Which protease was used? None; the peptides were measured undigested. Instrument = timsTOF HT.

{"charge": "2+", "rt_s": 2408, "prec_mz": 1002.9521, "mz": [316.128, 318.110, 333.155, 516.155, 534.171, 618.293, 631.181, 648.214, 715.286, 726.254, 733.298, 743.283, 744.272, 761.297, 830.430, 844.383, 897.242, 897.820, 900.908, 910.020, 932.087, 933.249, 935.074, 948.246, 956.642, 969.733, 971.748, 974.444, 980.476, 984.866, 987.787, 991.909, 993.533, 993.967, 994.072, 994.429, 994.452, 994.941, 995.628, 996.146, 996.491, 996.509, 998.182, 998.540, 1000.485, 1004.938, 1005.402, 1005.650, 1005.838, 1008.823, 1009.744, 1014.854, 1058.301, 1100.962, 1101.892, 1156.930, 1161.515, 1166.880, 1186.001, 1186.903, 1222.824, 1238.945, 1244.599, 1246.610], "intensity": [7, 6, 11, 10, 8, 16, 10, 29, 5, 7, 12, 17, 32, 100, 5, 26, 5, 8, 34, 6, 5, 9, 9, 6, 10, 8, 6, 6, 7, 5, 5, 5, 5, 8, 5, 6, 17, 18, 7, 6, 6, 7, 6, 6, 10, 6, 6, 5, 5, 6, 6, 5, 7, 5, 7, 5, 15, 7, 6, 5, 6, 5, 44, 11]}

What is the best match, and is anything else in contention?
#1 DSDSENLPFRPEGLDQW, high

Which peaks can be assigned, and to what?
316.128  y2-NH3
333.155  y2
516.155  b5-H2O
534.171  b5
618.293  y5
631.181  b6-NH3
648.214  b6
733.298  a7
743.283  b7-H2O
744.272  b7-NH3
761.297  b7
844.383  y7
900.908  b16^2+
994.429  p-NH3^2+
1000.485  y8
1005.402  b9
1161.515  b10
1244.599  y10